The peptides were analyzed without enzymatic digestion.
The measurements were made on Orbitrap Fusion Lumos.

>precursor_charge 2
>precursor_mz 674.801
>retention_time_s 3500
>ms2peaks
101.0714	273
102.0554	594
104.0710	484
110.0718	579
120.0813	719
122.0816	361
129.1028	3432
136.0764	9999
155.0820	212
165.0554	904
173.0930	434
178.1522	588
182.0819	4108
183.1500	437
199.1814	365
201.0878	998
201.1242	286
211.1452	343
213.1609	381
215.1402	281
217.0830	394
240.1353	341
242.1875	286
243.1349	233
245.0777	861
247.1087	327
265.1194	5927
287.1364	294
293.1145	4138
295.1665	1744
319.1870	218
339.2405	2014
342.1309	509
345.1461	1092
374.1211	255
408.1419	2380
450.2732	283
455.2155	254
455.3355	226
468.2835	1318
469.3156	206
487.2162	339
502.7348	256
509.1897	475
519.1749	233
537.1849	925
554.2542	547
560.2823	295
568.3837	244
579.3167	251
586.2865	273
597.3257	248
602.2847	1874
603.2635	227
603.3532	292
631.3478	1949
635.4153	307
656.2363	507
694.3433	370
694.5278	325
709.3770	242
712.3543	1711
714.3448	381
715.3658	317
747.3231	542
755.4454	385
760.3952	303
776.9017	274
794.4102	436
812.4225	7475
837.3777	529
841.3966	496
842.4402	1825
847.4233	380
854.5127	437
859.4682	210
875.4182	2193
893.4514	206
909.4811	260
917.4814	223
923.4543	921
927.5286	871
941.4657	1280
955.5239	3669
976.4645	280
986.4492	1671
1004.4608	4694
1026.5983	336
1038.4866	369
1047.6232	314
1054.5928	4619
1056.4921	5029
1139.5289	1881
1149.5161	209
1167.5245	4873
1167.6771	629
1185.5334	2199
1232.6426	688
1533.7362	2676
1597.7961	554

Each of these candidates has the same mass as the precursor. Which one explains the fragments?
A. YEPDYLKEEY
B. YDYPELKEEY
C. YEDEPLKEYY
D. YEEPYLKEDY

C, i.e. YEDEPLKEYY. The matched b and y ions number 7 for A, 5 for B, 16 for C and 7 for D.

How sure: secure
Peak assignments: Imm-E (102.0554), Imm-Y (136.0764), y1 (182.0819), internal PL-28 (183.1500), internal PL (211.1452), internal ED-28 (217.0830), internal LK (242.1875), internal ED (245.0777), a2 (265.1194), b2 (293.1145), internal PLK (339.2405), internal DEP (342.1309), y2 (345.1461), internal EDE (374.1211), b3 (408.1419), internal DEPL (455.2155), internal EPLK (468.2835), b8^2 (502.7348), a4 (509.1897), b4-18 (519.1749), b4 (537.1849), y4 (602.2847), internal PLKEY (631.3478), y5 (715.3658), b6 (747.3231), y6-18 (794.4102), y6 (812.4225), a7 (847.4233), b7 (875.4182), y7-18 (923.4543), y7 (941.4657), a8 (976.4645), b8-18 (986.4492), b8 (1004.4608), y8-18 (1038.4866), y8 (1056.4921), a9 (1139.5289), b9-18 (1149.5161), b9 (1167.5245), y9 (1185.5334)
Likely co-fragmented peptide: AETGQVQKIVLY (2+), giving b2 (201.0878), y2 (295.1665), b5 (487.2162), b6 (586.2865), y5 (635.4153), b7 (714.3448), b8 (842.4402), b9 (955.5239), y9 (1047.6232), b10 (1054.5928), b11 (1167.6771)